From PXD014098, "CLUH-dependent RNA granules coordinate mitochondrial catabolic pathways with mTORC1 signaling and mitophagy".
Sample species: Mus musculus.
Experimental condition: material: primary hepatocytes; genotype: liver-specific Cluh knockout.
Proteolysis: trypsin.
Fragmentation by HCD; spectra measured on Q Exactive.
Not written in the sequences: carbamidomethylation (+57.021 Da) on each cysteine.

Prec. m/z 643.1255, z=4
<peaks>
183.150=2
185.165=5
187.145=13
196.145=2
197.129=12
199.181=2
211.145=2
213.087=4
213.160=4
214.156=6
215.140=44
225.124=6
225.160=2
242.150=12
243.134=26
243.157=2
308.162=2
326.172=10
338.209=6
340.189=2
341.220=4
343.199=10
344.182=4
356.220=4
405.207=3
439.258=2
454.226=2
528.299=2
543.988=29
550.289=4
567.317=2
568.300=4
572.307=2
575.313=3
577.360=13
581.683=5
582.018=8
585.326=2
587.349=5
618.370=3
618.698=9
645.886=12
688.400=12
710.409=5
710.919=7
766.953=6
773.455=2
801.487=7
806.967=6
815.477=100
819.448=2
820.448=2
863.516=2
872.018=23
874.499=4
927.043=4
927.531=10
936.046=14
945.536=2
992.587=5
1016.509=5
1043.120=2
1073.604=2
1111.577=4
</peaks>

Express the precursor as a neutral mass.
2568.473 Da = 4 × (m/z − 1.00728).

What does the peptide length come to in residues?
22 residues in total.

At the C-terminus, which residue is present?
R = arginine.

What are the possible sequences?
1. EILETIQLPLEHPELLSLGLRR (0.99)

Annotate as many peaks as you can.
183.150: int. LP-CO
211.145: int. LP
214.156: int. IQ-CO
215.140: a2
225.124: b2-H2O
242.150: int. IQ
243.134: b2
326.172: int. LET-H2O
338.209: b3-H2O
340.189: int. PLE
343.199: int. TIQ
344.182: int. LET
356.220: b3
543.988: y14^3
568.300: b5-H2O
577.360: y10^2
581.683: y15^3
582.018: y15^3 13C
645.886: y11^2
710.409: y12^2
766.953: y13^2
806.967: y14-NH3^2
815.477: y14^2
863.516: y15-NH3^2
872.018: y15^2
927.043: y16-H2O^2
927.531: y16-NH3^2
936.046: y16^2
992.587: y17^2
1043.120: y18^2

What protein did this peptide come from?
Peroxisomal ATPase PEX6 (Pex6, Q99LC9), residues 717 to 738.

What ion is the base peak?
m/z 815.477: y14^2, the last 14 residues (PLEHPELLSLGLRR), charge 2+.

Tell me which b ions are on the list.
b2 and b3.

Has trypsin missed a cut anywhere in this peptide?
1 (after R21).